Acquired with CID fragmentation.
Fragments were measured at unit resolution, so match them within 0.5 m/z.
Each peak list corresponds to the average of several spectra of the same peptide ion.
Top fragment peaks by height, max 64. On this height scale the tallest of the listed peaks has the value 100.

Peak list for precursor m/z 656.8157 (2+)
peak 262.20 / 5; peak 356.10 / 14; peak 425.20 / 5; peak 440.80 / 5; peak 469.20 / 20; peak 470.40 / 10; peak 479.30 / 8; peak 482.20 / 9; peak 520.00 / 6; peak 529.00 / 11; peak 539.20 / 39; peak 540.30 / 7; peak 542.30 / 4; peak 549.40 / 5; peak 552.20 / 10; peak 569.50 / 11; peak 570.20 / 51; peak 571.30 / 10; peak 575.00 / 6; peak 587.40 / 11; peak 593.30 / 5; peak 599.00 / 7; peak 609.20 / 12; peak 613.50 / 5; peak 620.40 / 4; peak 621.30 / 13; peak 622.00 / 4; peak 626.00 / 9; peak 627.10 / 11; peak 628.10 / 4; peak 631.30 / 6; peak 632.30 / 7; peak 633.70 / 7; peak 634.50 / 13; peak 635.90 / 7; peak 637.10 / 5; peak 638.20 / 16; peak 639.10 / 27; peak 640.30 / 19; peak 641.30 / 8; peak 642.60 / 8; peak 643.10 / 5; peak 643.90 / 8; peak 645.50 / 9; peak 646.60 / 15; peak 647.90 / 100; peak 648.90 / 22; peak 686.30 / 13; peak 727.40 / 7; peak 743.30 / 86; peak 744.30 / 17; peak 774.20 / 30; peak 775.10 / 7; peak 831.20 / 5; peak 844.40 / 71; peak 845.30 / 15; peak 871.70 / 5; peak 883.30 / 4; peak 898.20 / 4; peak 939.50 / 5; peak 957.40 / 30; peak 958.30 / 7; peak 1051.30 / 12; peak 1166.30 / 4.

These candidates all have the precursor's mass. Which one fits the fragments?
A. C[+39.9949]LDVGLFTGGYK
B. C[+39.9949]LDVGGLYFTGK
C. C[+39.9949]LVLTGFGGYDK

Answer C: C[+39.9949]LVLTGFGGYDK.

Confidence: 99%
Assigned peaks:
- 262.20: y2
- 356.10: b3
- 425.20: y3
- 469.20: b4
- 479.30: y9++
- 482.20: y4
- 529.00: y10++
- 539.20: y5
- 540.30: y5 M+1
- 542.30: a5
- 552.20: b5-H2O
- 570.20: b5
- 571.30: b5 M+1
- 609.20: b6-H2O
- 647.90: precursor-H2O++
- 686.30: y6
- 743.30: y7
- 744.30: y7 M+1
- 774.20: b7
- 775.10: b7 M+1
- 831.20: b8
- 844.40: y8
- 845.30: y8 M+1
- 939.50: y9-H2O
- 957.40: y9
- 958.30: y9 M+1
- 1051.30: b10